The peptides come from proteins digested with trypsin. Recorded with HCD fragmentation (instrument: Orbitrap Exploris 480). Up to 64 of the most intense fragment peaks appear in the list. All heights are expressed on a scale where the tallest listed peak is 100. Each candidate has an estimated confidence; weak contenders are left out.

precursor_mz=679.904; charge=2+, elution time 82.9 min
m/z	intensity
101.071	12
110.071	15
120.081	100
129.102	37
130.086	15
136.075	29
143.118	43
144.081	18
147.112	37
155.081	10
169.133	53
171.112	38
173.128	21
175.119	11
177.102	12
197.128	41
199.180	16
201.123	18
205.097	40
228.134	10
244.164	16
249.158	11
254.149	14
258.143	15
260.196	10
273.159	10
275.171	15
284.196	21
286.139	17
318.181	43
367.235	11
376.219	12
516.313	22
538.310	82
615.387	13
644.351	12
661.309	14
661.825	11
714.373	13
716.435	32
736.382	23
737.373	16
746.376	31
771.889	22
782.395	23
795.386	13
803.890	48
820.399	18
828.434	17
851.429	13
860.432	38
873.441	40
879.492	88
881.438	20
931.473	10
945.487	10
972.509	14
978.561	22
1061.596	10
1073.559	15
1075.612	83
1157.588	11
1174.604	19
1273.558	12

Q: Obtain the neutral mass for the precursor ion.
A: It comes to 1357.793 Da, via (m/z − 1.00728) × 2.

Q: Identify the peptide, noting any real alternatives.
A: LGLPVYTVIQQK (almost certain, 99%)

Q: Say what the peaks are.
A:
mz,ion
147.112,y1
275.171,y2
516.313,y4
615.387,y5
716.435,y6
879.492,y7
978.561,y8
1075.612,y9
538.310,y9^2
171.112,b2
284.196,b3
129.102,y1-18
130.086,y1-17
258.143,y2-17
143.118,a2
367.235,int. GLPV
101.071,imm(Q)
136.075,imm(Y)
Another precursor seems to contribute: FGILDGLM[+15.9949]TTVHSTTATQK, 3+, precursor 679.68. Ions: b2 205.097, b3 318.181, y3 376.219, y7 736.382, y8 873.441, y9 972.509, y10 1073.559, y11 1174.604